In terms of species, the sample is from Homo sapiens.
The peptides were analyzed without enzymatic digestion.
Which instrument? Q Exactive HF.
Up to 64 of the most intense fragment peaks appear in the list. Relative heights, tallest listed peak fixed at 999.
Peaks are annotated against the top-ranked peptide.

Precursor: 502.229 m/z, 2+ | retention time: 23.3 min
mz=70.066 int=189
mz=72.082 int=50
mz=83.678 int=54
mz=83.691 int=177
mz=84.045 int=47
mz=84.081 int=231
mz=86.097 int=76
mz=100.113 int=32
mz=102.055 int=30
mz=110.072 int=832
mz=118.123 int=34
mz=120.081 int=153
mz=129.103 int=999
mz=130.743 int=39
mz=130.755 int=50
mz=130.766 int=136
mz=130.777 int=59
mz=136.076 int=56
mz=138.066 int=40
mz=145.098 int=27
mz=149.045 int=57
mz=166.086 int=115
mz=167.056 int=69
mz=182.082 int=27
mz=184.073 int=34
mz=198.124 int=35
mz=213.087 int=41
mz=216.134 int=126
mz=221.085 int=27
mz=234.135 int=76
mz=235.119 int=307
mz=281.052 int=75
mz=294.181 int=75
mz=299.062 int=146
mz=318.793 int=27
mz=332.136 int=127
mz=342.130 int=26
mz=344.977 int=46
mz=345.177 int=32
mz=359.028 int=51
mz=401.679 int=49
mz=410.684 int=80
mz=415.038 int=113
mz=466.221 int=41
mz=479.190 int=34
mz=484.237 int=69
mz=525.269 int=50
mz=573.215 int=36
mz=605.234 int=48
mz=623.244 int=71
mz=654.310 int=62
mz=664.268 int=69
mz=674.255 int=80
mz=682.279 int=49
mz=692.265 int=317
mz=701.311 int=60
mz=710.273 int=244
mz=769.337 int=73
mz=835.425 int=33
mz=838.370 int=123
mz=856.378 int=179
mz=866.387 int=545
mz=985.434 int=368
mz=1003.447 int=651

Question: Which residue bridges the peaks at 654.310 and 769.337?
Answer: They sit 115.027 apart, and that matches aspartate (D) (residue mass 115.027).

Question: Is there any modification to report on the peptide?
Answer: No, none.

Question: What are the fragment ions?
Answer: 166.086: y1 +F, 294.181: y2 +K, 525.269: y5 +SGS, 654.310: y6 +E, 769.337: y7 +D, 866.387: y8 +P, 235.119: b2 +HP, 479.190: b4 +DE, 623.244: b6 +SG, 710.273: b7 +S, 838.370: b8 +K, 332.136: b3-H2O, 605.234: b6-H2O, 692.265: b7-H2O, 410.684: b8-H2O(2+), 682.279: a7, 1003.447: p, 198.124: SK-H2O internal, 213.087: PD internal, 216.134: SK internal, 342.130: PDE internal, 573.215: PDESGS internal, 70.066: immonium P, 84.045: immonium E-H2O, 84.081: immonium K-NH3, 102.055: immonium E, 110.072: immonium H, 120.081: immonium F

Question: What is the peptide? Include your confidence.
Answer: {"HPDESGSKF": "99%"}

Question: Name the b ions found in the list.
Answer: b2, b4, b6, b7 and b8.

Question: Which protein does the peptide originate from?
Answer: DNA polymerase epsilon subunit 2 (POLE2, P56282), residues 155 to 163.

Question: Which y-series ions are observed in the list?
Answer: y1, y2, y5, y6, y7 and y8.